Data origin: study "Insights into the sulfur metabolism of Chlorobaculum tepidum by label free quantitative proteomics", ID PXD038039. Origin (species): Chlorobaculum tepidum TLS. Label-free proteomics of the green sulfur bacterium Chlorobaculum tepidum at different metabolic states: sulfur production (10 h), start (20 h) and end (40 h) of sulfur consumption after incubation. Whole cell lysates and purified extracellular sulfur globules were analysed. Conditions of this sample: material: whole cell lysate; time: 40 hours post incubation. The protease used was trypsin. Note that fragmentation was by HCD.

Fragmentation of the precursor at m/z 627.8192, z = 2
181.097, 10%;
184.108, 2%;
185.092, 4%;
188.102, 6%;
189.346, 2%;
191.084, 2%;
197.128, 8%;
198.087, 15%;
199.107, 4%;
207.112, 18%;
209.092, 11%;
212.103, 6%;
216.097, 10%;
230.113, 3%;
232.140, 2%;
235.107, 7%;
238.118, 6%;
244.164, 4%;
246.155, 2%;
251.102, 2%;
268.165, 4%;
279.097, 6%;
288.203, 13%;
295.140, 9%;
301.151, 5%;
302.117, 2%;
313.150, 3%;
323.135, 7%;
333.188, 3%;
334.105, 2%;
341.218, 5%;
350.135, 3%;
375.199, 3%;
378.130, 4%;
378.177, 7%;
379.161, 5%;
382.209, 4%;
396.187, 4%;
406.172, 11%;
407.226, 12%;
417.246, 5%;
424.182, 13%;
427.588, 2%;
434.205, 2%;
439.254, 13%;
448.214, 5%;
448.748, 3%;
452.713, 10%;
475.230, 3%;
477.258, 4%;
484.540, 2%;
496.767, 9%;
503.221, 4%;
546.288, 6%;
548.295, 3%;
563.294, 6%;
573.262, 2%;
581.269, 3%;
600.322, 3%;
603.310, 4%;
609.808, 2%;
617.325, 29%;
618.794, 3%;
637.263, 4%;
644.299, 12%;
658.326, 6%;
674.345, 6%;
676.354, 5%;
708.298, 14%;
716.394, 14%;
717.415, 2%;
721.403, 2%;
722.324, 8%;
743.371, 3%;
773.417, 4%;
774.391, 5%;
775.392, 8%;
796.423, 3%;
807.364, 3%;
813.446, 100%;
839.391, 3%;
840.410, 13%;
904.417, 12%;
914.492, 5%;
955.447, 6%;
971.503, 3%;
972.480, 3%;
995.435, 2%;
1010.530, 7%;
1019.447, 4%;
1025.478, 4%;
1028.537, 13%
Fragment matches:
m/z 288.20: y2 +IR
m/z 417.25: y3 +E
m/z 546.29: y4 +E
m/z 617.33: y5 +A
m/z 716.39: y6 +V
m/z 813.45: y7 +P
m/z 407.23: y7^2
m/z 914.49: y8 +T
m/z 1028.54: y10 +GG
m/z 563.29: y11^2 +P
m/z 796.42: y7-NH3
m/z 448.75: y8-H2O^2
m/z 477.26: y9-H2O^2
m/z 1010.53: y10-H2O
m/z 209.09: b2-H2O
m/z 323.14: b4-H2O
m/z 424.18: b5-H2O
m/z 199.11: a2
m/z 198.09: GGT-H2O internal
m/z 212.10: PGG internal
m/z 216.10: GGT internal
m/z 268.17: PVA internal
m/z 313.15: PGGT internal
Candidate: EPGGTPVAEEIR
How sure: near certain
Also possible: none found
Chemical formula: C53H87N15O20
Precursor mass error: -1.1 ppm
Bonds covered: 9 of 11
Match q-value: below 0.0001
From protein: Thymidylate kinase (tmk, Q8KCU7)
Protein positions: 36-47
Probable second peptide in the scan: AYDPVAM[+15.9949]DEAR (2+), giving b2 235.11, y2 246.16, b3 350.14, y3 375.20, y5 637.26, y6 708.30, y7 807.36, y8 904.42, y9 1019.45